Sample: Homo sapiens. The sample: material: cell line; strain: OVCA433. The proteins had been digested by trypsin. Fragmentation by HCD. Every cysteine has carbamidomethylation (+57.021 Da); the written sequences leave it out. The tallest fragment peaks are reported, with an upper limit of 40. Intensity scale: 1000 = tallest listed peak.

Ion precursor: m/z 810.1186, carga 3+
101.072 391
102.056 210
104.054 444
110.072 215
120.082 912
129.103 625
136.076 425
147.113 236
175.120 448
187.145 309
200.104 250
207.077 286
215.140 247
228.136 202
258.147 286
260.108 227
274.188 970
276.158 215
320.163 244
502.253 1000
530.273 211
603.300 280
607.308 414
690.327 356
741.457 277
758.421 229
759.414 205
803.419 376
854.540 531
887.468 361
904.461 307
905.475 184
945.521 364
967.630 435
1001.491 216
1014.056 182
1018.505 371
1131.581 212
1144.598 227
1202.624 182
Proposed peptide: TLGKEVLLLMQALNTLSTPEEK (confidence 0.99)
Monoisotopic mass: 2427.3295 Da | Precursor error: +1.9 ppm | Explained intensity: 58% | Bond coverage: 14 of 21 | Stretches of unproven order: T1-L2, G3-L7, M10-Q11, P19-E20
Peak labels: y1 at 147.113, y2 at 276.158, y4 at 502.253, y5 at 603.300, y6 at 690.327, y7 at 803.419, y8 at 904.461, y9 at 1018.505, y10 at 1131.581, y11 at 1202.624, b2 at 215.140, b7 at 741.457, b8 at 854.540, b9 at 967.630, y1-H2O at 129.103, y2-H2O at 258.147, y9-NH3 at 1001.491, a2 at 187.145, int(QA) at 200.104, int(LN) at 228.136, int(MQ) at 260.108, Q immonium at 101.072, E immonium at 102.056, M immonium at 104.054